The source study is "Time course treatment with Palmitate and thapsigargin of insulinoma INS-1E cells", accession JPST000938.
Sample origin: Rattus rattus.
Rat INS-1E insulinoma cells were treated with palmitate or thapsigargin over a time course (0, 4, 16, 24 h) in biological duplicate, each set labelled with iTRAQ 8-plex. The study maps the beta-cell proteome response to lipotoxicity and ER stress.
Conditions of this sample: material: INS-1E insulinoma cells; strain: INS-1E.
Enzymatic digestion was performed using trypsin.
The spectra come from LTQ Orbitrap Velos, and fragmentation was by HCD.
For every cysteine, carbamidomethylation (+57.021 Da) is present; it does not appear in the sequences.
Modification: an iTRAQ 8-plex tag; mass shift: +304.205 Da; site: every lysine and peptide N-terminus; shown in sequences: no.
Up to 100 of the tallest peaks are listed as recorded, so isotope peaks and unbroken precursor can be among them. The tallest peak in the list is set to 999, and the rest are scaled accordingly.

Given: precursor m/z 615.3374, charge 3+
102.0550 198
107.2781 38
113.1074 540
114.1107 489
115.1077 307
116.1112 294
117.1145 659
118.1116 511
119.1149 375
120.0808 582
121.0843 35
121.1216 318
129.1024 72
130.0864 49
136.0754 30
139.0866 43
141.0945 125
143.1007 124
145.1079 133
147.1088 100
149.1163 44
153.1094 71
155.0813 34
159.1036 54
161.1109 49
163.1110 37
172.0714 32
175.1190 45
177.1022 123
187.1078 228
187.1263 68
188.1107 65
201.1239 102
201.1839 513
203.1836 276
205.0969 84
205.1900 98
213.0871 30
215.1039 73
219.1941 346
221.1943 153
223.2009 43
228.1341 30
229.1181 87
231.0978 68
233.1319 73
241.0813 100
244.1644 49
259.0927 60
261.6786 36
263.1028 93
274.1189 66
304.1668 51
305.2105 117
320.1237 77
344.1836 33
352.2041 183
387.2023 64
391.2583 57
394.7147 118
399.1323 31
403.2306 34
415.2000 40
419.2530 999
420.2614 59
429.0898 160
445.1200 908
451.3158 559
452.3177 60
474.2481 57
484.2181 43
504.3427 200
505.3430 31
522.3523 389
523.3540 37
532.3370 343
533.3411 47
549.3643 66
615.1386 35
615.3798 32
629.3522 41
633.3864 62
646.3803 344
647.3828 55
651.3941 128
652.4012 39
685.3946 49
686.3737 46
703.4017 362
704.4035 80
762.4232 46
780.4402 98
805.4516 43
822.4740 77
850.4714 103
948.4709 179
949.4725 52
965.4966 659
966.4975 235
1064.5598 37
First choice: NLNGFDVEEAK
Chance of being right: 0.99
Modified residues: only the fixed ones; Theoretical neutral mass: 1842.9937 Da; Precursor mass error: -1.8 ppm; Matched intensity: 67%; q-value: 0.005; Precursor neutral mass: 1842.990 Da
Peaks accounted for: 102.0550 immonium E, 113.1074 reporter ion, 114.1107 reporter ion, 115.1077 reporter ion, 116.1112 reporter ion, 117.1145 reporter ion, 118.1116 reporter ion, 119.1149 reporter ion, 121.1216 reporter ion, 172.0714 internal NG, 177.1022 internal GF-CO, 187.1078 internal DV-CO, 188.1107 internal DV-CO isotope, 201.1239 internal VE-CO, 205.0969 internal GF, 215.1039 internal DV, 228.1341 internal LN, 229.1181 internal VE, 231.0978 internal EE-CO, 241.0813 internal EE-H2O, 259.0927 internal EE, 261.6786 y2²⁺, 263.1028 internal FD, 305.2105 intact tag, 320.1237 internal GFD, 391.2583 a1, 419.2530 b1, 420.2614 b1 isotope, 451.3158 y1, 452.3177 y1 isotope, 504.3427 a2, 505.3430 a2 isotope, 522.3523 y2, 523.3540 y2 isotope, 532.3370 b2, 533.3411 b2 isotope, 629.3522 b3-NH3, 633.3864 y3-H2O, 646.3803 b3, 647.3828 b3 isotope, 651.3941 y3, 652.4012 y3 isotope, 685.3946 b4-H2O, 686.3737 b4-NH3, 703.4017 b4, 704.4035 b4 isotope, 762.4232 y4-H2O, 780.4402 y4, 822.4740 a5, 850.4714 b5, 948.4709 b6-NH3, 949.4725 b6-NH3 isotope, 965.4966 b6, 966.4975 b6 isotope, 1064.5598 b7